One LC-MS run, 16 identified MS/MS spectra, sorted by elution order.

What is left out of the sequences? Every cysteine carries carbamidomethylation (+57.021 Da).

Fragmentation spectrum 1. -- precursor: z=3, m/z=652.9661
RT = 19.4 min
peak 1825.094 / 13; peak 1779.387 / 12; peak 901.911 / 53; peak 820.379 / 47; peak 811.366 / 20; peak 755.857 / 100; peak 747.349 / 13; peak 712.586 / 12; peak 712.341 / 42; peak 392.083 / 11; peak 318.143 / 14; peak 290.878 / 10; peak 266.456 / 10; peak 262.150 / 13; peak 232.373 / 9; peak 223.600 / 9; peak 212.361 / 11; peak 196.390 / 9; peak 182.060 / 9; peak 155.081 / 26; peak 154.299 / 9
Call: GPYESGSGHSSGLGHRESR
Confidence: 0.90
Labelled peaks:
- y2, 262.150
- y14(2+), 712.341
- y15(2+), 755.857
- y16(2+), 820.379
- y17(2+), 901.911
- b2, 155.081
- b3, 318.143
- y15-NH3(2+), 747.349
- y16-H2O(2+), 811.366

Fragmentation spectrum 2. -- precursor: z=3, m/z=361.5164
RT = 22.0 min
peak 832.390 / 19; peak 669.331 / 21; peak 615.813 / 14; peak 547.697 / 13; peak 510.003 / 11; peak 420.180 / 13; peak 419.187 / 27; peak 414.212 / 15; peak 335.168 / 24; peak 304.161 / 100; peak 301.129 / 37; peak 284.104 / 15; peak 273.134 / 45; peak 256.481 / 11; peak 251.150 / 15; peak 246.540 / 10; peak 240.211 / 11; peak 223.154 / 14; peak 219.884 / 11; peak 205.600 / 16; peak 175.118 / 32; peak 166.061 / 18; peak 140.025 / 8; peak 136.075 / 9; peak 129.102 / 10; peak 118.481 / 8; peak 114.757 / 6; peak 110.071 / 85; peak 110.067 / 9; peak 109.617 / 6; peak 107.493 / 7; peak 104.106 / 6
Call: IHYHIDER
Confidence: 0.99
Labelled peaks:
- y1, 175.118
- y2, 304.161
- y3, 419.187
- y5, 669.331
- y5(2+), 335.168
- y6, 832.390
- b2, 251.150
- b3, 414.212
- a2, 223.154
- internal HY-CO, 273.134
- internal HY, 301.129
- imm(H), 110.071
- imm(Y), 136.075

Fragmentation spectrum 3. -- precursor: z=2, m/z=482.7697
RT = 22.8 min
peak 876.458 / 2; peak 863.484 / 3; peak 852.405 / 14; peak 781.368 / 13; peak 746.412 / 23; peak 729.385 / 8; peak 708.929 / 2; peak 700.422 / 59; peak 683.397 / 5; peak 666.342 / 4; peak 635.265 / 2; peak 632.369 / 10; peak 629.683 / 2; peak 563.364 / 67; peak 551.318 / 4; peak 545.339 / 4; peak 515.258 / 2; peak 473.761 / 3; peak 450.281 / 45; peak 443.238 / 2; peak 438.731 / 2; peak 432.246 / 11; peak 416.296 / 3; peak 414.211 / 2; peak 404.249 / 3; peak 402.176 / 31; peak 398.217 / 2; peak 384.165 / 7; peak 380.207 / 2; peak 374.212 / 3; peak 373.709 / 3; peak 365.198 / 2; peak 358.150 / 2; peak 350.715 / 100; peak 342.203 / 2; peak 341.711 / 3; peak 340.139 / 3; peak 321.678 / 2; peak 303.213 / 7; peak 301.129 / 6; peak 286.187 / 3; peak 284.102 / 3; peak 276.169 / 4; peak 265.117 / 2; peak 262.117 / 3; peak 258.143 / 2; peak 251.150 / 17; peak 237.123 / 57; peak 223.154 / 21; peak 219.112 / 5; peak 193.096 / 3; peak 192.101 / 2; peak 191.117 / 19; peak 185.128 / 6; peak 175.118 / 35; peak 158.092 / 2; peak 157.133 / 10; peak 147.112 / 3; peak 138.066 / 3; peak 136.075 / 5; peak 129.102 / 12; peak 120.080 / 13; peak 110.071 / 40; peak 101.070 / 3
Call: TYHIFKR
Confidence: 0.99
Labelled peaks:
- y1, 175.118
- y2, 303.213
- y3, 450.281
- y4, 563.364
- y5, 700.422
- y5(2+), 350.715
- y6, 863.484
- y6(2+), 432.246
- b2, 265.117
- b3, 402.176
- b4, 515.258
- y1-NH3, 158.092
- y2-NH3, 286.187
- y5-NH3, 683.397
- y5-NH3(2+), 342.203
- b3-H2O, 384.165
- a2, 237.123
- prec-H2O(2+), 473.761
- internal HI-CO, 223.154
- internal HI, 251.150
- internal FK, 276.169
- internal YH, 301.129
- internal HIF, 398.217
- internal YHI, 414.211
- imm(H), 110.071
- imm(F), 120.080
- imm(Y), 136.075
Another precursor seems to contribute: LADDFKEK/2 at m/z 483.25, with y1 147.112, b2 185.128, y3 404.249, y4 551.318, y5 666.342, y6 781.368, y7 852.405

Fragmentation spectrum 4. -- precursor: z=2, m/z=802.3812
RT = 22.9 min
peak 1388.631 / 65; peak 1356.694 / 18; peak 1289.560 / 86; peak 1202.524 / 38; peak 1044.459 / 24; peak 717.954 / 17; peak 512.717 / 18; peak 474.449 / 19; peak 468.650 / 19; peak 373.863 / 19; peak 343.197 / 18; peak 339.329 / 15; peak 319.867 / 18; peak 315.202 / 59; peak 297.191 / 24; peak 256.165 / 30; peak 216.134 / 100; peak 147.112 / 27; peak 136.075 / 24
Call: SKVSGTYNNDEYVK
Confidence: 0.90
Labelled peaks:
- y1, 147.112
- y8, 1044.459
- y10, 1202.524
- y11, 1289.560
- y12, 1388.631
- b2, 216.134
- b3, 315.202
- b3-H2O, 297.191
- imm(Y), 136.075

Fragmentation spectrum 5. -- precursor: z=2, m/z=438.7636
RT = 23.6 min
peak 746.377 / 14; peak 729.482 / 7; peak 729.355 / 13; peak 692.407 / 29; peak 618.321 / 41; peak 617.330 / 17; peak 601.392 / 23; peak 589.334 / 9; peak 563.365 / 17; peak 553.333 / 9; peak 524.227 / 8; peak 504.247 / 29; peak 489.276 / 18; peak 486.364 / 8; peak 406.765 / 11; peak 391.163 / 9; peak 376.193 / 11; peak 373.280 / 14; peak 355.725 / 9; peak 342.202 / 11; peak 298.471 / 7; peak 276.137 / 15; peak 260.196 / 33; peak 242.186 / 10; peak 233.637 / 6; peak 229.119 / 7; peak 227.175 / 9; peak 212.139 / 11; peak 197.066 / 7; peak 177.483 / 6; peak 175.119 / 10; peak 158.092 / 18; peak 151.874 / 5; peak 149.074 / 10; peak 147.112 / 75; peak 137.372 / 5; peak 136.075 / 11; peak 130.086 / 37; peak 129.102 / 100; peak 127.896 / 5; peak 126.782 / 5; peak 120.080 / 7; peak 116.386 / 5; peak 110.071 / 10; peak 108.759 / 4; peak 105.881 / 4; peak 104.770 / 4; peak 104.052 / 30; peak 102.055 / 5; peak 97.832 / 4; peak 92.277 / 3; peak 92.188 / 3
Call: M(ox)KDIILK
Confidence: 0.95
Labelled peaks:
- y1, 147.112
- y2, 260.196
- y3, 373.280
- y4, 486.364
- y5, 601.392
- y6, 729.482
- b2, 276.137
- b3, 391.163
- b4, 504.247
- b5, 617.330
- y1-H2O, 129.102
- y1-NH3, 130.086
- y2-H2O, 242.186
- b2-CH4SO, 212.139
- b5-CH4SO, 553.333
- a5, 589.334
- prec-CH4SO(2+), 406.765
- internal DII, 342.202
- imm(M), 104.052

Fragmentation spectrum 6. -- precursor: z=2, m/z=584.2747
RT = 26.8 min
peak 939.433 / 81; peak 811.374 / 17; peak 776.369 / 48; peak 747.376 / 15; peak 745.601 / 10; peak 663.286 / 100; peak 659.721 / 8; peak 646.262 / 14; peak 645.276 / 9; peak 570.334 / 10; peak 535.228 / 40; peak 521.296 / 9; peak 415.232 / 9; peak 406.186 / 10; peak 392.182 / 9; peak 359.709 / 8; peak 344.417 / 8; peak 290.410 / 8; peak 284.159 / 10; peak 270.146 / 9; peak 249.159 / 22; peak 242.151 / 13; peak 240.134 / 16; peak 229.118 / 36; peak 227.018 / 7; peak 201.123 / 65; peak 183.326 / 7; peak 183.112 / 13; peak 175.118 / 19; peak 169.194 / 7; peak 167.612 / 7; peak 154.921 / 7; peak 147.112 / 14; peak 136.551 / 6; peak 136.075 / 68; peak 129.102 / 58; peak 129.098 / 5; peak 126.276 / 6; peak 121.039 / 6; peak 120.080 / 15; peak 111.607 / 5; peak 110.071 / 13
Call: EVYIQECAR
Confidence: 0.99
Labelled peaks:
- y1, 175.118
- y3, 406.186
- y4, 535.228
- y5, 663.286
- y6, 776.369
- y7, 939.433
- b2, 229.118
- b3, 392.182
- y5-H2O, 645.276
- y5-NH3, 646.262
- a2, 201.123
- internal IQ, 242.151
- imm(Y), 136.075

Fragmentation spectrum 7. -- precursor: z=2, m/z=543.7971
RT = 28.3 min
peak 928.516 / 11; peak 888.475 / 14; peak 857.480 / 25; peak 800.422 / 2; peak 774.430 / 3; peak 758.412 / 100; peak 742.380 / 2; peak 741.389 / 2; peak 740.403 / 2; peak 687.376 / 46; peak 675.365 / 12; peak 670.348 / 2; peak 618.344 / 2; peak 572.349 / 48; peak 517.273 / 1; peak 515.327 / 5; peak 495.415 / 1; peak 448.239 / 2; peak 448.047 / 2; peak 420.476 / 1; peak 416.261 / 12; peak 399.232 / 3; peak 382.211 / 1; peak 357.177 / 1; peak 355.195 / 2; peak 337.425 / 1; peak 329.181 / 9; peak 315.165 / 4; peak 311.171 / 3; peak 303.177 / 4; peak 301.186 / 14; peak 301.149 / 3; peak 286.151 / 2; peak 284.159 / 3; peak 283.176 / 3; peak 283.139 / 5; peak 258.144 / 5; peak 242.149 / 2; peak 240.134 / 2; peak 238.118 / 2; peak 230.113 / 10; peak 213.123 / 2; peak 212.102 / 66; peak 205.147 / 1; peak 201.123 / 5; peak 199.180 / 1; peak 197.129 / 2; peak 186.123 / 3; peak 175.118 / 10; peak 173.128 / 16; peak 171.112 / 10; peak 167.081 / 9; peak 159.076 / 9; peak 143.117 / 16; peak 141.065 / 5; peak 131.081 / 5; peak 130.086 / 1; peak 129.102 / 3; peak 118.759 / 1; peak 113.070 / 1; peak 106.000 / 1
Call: ASAVADGVLQR
Confidence: 0.99
Labelled peaks:
- y1, 175.118
- y2, 303.177
- y3, 416.261
- y4, 515.327
- y5, 572.349
- y6, 687.376
- y7, 758.412
- y8, 857.480
- y9, 928.516
- b2, 159.076
- b3, 230.113
- b4, 329.181
- y2-NH3, 286.151
- y3-NH3, 399.232
- y6-NH3, 670.348
- y7-H2O, 740.403
- y7-NH3, 741.389
- b2-H2O, 141.065
- b3-H2O, 212.102
- b4-H2O, 311.171
- b5-H2O, 382.211
- a2, 131.081
- a4, 301.186
- internal AV-CO, 143.117
- internal AV, 171.112
- internal SAV-H2O, 240.134
- internal LQ, 242.149
- internal SAV, 258.144
- internal AVAD, 357.177

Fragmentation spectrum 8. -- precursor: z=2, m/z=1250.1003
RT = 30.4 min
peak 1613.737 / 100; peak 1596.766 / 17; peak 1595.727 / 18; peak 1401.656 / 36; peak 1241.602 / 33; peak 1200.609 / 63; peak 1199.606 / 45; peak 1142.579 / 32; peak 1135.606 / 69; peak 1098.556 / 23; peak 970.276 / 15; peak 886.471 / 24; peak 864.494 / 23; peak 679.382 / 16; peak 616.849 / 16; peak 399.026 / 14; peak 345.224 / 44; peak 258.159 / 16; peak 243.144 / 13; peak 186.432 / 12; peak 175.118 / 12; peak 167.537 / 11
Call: WVTENKKPDGSDYDIYKDGLR
Confidence: 0.90
Labelled peaks:
- y1, 175.118
- y3, 345.224
- y7, 864.494
- y9, 1142.579
- y12, 1401.656
- y14, 1613.737
- b7, 886.471
- b9, 1098.556
- y14-H2O, 1595.727
- a2, 258.159
- prec-NH3(2+), 1241.602
- internal NK, 243.144

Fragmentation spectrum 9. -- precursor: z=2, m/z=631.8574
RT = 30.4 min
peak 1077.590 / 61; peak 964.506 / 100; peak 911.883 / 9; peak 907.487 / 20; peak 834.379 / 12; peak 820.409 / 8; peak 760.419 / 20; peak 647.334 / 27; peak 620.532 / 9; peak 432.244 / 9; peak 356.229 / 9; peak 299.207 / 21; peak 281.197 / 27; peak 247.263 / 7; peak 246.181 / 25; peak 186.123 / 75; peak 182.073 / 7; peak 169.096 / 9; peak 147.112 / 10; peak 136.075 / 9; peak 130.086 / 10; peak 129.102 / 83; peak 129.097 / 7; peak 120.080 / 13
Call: GKLGFLTNGEVK
Confidence: 0.99
Labelled peaks:
- y1, 147.112
- y2, 246.181
- y4, 432.244
- y6, 647.334
- y7, 760.419
- y8, 907.487
- y9, 964.506
- y10, 1077.590
- b2, 186.123
- b3, 299.207
- b4, 356.229
- y1-H2O, 129.102
- y1-NH3, 130.086
- b2-NH3, 169.096
- b3-H2O, 281.197
- imm(F), 120.080

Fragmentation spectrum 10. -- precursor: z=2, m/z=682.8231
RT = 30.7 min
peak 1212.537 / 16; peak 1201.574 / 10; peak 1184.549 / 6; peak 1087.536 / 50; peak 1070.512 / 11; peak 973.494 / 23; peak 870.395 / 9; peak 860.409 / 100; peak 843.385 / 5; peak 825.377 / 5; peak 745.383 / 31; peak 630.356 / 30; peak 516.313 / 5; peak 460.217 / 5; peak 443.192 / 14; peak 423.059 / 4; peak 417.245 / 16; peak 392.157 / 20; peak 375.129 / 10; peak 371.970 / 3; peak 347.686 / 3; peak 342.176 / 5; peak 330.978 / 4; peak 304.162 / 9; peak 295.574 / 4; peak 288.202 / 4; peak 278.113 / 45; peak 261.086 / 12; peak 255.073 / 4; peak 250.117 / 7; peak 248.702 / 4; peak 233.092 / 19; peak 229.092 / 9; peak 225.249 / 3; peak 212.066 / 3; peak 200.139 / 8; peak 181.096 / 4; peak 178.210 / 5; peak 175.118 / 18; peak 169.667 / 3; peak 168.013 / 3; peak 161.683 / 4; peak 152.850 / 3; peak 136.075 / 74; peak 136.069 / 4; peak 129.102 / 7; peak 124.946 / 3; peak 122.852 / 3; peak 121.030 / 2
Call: YNNIDDNVIER
Confidence: 0.99
Labelled peaks:
- y1, 175.118
- y2, 304.162
- y3, 417.245
- y4, 516.313
- y5, 630.356
- y6, 745.383
- y7, 860.409
- y8, 973.494
- y9, 1087.536
- y10, 1201.574
- b2, 278.113
- b3, 392.157
- y7-NH3, 843.385
- y9-NH3, 1070.512
- y10-NH3, 1184.549
- b2-NH3, 261.086
- b3-NH3, 375.129
- a2, 250.117
- internal NN, 229.092
- internal NNI, 342.176
- imm(Y), 136.075

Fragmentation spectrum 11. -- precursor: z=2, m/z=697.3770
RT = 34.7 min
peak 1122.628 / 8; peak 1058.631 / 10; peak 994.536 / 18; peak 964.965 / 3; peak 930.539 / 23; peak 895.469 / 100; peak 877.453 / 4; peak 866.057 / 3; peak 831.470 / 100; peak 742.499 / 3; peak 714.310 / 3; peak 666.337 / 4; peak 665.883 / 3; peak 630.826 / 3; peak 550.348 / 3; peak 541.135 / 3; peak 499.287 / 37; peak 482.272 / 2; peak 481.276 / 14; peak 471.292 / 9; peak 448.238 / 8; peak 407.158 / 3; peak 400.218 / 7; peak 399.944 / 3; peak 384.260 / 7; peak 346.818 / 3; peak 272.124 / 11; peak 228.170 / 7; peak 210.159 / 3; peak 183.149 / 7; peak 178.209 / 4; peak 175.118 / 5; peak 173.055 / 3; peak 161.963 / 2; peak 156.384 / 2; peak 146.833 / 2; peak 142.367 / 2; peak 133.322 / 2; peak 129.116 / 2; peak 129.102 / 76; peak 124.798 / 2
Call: DGVKVPISM(ox)IYR
Confidence: 0.90
Labelled peaks:
- y1, 175.118
- y7, 895.469
- y7(2+), 448.238
- y8, 994.536
- y9, 1122.628
- b2, 173.055
- b3, 272.124
- b4, 400.218
- b5, 499.287
- y7-CH4SO, 831.470
- y7-H2O, 877.453
- y8-CH4SO, 930.539
- y9-CH4SO, 1058.631
- b5-H2O, 481.276
- a5, 471.292
- internal VK, 228.170
- internal GVKV, 384.260

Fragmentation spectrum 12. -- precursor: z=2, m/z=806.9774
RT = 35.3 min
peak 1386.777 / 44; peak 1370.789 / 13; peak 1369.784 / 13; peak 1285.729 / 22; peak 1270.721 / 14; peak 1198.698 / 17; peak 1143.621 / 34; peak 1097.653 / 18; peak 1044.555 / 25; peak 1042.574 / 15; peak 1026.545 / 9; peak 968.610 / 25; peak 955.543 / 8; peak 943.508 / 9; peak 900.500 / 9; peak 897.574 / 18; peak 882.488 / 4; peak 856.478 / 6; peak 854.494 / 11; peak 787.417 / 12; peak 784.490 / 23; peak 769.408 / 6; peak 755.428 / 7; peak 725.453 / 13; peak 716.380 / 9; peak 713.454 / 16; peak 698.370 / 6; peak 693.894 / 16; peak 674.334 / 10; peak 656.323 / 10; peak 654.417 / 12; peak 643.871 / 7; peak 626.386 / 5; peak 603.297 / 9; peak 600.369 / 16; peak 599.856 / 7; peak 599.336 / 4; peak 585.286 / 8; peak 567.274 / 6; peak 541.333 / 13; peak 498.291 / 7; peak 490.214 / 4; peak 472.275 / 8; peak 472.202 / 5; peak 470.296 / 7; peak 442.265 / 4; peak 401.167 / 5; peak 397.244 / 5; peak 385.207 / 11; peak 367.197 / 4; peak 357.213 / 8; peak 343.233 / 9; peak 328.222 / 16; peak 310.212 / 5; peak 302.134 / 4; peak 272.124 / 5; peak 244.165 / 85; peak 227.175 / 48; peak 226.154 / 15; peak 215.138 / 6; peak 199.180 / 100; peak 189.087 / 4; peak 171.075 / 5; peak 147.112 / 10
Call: IITSTEALALKEVPK
Confidence: 0.99
Labelled peaks:
- y1, 147.112
- y2, 244.165
- y3, 343.233
- y4, 472.275
- y5, 600.369
- y6, 713.454
- y7, 784.490
- y8, 897.574
- y9, 968.610
- y10, 1097.653
- y11, 1198.698
- y11(2+), 599.856
- y12, 1285.729
- y13, 1386.777
- y13(2+), 693.894
- b2, 227.175
- b3, 328.222
- b7, 716.380
- b9, 900.500
- b12, 1270.721
- b13, 1369.784
- y2-H2O, 226.154
- b3-H2O, 310.212
- b4-H2O, 397.244
- b5-H2O, 498.291
- b7-H2O, 698.370
- b9-H2O, 882.488
- a2, 199.180
- internal TS-H2O, 171.075
- internal TS, 189.087
- internal IT, 215.138
- internal TEA, 302.134
- internal KEV, 357.213
- internal EALA, 385.207
- internal ALKE, 442.265
- internal LKEV, 470.296
- b13 M+1, 1370.789

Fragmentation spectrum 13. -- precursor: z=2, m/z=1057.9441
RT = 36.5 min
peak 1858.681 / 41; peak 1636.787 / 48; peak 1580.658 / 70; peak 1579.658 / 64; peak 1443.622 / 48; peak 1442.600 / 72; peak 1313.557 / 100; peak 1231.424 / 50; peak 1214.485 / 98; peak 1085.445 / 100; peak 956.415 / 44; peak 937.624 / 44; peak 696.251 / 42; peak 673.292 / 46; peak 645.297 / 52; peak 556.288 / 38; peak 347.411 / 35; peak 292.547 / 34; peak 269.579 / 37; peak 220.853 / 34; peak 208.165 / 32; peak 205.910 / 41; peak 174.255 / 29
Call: KDEYHEVEEFICNSCR
Confidence: 0.90
Labelled peaks:
- y5, 696.251
- y8, 1085.445
- y9, 1214.485
- y10, 1313.557
- y11, 1442.600
- b5, 673.292
- b12, 1579.658
- a5, 645.297
- b12 M+1, 1580.658

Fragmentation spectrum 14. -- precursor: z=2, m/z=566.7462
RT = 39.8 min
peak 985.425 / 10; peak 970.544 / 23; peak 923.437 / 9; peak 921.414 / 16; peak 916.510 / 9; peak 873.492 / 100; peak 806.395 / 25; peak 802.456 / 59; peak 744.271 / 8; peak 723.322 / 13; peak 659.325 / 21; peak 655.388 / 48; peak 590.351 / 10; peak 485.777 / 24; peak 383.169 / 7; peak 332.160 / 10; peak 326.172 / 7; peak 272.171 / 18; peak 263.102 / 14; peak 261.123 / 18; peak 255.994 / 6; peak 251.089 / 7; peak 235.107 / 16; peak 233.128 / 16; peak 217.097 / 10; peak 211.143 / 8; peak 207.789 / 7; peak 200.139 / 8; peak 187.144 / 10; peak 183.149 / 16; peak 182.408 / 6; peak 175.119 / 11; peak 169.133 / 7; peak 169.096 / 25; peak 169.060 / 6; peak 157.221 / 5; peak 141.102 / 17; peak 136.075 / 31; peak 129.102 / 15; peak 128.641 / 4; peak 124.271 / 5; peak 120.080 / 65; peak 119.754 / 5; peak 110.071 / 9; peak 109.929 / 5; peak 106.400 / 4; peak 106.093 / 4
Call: FDFTM(ox)NWR
Confidence: 0.98
Labelled peaks:
- y1, 175.119
- y5, 723.322
- y7, 985.425
- b2, 263.102
- y5-CH4SO, 659.325
- y6-CH4SO, 806.395
- a2, 235.107
- imm(F), 120.080
Another precursor seems to contribute: YPAFGNLVPR/2 at m/z 567.31, with b2 261.123, y2 272.171, b3 332.160, y6 655.388, y7 802.456, y8 873.492, y9 970.544

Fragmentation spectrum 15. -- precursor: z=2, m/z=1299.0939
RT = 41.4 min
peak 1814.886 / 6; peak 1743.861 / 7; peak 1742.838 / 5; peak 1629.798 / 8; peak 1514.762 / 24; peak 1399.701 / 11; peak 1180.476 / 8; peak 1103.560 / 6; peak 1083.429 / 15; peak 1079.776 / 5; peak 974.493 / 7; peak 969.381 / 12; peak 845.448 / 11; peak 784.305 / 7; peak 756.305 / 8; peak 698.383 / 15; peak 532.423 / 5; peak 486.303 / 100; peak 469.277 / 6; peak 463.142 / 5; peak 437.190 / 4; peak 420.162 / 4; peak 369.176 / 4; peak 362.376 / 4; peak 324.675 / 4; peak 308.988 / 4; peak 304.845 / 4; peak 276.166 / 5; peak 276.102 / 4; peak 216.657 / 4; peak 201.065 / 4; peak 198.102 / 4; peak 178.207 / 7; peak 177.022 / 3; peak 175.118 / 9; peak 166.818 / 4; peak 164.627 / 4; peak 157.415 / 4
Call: TGMGDGQHANNPW(ox)LQEFPDPITR
Confidence: 0.95
Labelled peaks:
- y1, 175.118
- y2, 276.166
- y4, 486.303
- y6, 698.383
- y7, 845.448
- y8, 974.493
- y12, 1514.762
- y14, 1742.838
- b8, 784.305
- b10, 969.381
- b11, 1083.429
- b12, 1180.476
- y4-NH3, 469.277
- y11-H2O, 1399.701
- a8, 756.305
- internal HANN, 437.190

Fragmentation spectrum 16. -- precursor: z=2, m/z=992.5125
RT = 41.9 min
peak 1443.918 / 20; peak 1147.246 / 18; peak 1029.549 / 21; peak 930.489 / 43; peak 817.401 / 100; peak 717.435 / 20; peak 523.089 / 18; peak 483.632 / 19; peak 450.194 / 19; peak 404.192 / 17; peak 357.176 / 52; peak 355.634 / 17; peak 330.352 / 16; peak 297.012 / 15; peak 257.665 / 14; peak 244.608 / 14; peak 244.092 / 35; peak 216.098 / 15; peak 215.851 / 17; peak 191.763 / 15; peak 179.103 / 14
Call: NELLEDQIVIPQTESGAK
Confidence: 0.90
Labelled peaks:
- y8, 817.401
- y9, 930.489
- y10, 1029.549
- b2, 244.092
- b3, 357.176
- a2, 216.098

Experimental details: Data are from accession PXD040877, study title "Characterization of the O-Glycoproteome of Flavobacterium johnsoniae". Sample species: Flavobacterium johnsoniae UW101. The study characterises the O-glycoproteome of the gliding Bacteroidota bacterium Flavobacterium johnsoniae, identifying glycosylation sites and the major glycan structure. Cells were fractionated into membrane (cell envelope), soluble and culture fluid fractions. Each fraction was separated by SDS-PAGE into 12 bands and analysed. Conditions of this sample: strain: UW101; extract: SDS-PAGE gel bands, trypsin digest. The peptides result from digestion with trypsin. MS instrument: Orbitrap Fusion Lumos.